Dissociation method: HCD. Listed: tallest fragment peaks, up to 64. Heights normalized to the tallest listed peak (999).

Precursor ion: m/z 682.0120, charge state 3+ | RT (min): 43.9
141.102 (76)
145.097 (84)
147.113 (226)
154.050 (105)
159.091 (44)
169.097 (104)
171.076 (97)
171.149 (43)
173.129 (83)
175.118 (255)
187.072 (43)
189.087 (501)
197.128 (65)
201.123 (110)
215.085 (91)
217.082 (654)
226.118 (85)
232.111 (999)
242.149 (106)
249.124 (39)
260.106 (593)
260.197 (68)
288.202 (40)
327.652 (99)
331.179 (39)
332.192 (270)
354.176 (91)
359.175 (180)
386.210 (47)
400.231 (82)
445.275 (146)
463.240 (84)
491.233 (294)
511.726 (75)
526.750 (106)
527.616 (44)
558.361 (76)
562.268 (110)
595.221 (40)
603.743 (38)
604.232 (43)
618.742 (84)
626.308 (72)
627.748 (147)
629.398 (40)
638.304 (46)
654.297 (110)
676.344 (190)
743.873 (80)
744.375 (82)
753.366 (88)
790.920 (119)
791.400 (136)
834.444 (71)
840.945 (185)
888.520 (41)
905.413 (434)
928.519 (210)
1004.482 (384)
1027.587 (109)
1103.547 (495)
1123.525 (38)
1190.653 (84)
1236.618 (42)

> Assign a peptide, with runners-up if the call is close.
  SEFPGAQHYVGGNAALIGQK: 99%

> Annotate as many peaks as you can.
  147.113 y1
  332.192 y3
  445.275 y4
  558.361 y5
  629.398 y6
  928.519 y10
  1027.587 y11
  1190.653 y12
  840.945 y17^2
  217.082 b2
  189.087 a2
  226.118 internal PGA
  354.176 internal PGAQ
  491.233 internal PGAQH
  654.297 internal PGAQHY